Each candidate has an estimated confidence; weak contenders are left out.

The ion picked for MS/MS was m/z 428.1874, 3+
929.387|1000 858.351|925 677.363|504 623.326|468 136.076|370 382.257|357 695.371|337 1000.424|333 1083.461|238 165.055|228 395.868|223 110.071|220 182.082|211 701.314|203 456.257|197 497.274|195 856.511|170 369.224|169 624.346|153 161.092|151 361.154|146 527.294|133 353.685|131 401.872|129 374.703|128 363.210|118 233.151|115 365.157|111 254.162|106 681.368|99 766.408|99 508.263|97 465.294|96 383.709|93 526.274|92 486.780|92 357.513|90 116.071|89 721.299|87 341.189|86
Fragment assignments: {"182.08": "y1+", "365.16": "b6++", "858.35": "b7+", "929.39": "b8+", "1000.42": "b9+", "1083.46": "b10-H2O+", "110.07": "imm H", "136.08": "imm Y"}
Best candidate: HHDTTHEAATY
ID confidence: firm, 99%
Modified residues: none | Molecular formula: C54H75N17O20 | Calculated monoisotopic mass: 1281.5374 Da | Intensity explained: 39% | Bond coverage: 5 of 10 | Species: Homo sapiens | Precursor neutral mass: 1281.540 Da | Order taken from the database: H1-H6

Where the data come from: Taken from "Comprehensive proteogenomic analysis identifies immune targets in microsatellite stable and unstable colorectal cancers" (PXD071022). Sample species: Homo sapiens. Recorded for this sample: material: primary tumor tissue (colon); clinical group: colorectal adenocarcinoma; extract: HLA class I peptides (W6/32 immunoprecipitation). The peptides were measured without protease digestion. Spectrometer: Orbitrap Ascend.